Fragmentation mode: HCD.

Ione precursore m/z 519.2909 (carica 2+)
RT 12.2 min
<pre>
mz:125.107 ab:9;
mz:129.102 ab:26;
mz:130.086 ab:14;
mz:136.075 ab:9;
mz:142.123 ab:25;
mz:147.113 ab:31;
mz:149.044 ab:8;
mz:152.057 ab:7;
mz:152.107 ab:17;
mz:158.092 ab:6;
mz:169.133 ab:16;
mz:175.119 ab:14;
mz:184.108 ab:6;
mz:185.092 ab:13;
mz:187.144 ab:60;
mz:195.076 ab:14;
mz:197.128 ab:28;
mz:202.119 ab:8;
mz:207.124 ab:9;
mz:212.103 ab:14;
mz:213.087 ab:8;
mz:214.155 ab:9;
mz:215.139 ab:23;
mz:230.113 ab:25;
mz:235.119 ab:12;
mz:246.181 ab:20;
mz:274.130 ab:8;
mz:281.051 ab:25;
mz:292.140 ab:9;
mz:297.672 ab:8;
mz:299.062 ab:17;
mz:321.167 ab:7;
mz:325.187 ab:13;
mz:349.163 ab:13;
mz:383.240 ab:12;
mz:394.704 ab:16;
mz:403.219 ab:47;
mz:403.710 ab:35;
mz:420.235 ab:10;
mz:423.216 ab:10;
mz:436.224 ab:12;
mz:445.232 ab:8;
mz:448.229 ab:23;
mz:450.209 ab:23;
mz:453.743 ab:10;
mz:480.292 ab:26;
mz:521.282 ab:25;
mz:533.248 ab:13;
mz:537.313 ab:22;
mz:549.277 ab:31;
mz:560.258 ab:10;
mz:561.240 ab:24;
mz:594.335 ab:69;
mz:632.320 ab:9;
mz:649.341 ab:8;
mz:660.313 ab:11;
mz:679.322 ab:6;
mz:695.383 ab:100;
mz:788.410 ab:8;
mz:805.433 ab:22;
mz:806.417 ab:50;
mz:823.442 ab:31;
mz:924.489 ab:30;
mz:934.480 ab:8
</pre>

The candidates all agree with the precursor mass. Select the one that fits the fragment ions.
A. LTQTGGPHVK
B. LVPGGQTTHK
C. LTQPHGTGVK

A: LTQTGGPHVK. Matching the b and y ions to the spectrum gives 11 for A, 2 for B and 6 for C.

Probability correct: 0.99
Peak labels: y7 (695.383), y6 (594.335), a2 (187.144), y8-NH3 (806.417), y8-H2O^2+ (403.219), y8-NH3^2+ (403.710), y1 (147.113), y8 (823.442), y9 (924.489), b2-H2O (197.128), y4 (480.292), y1-H2O (129.102), int TQ (230.113), b2 (215.139), y5 (537.313), y8-H2O (805.433), y2 (246.181), int GGP (212.103), y1-NH3 (130.086), int GGPH (349.163), b3-H2O (325.187), y3 (383.240), int PH (235.119), y9-H2O^2+ (453.743), int GPH (292.140), int PH-CO (207.124), int TQ-CO (202.119), y6^2+ (297.672)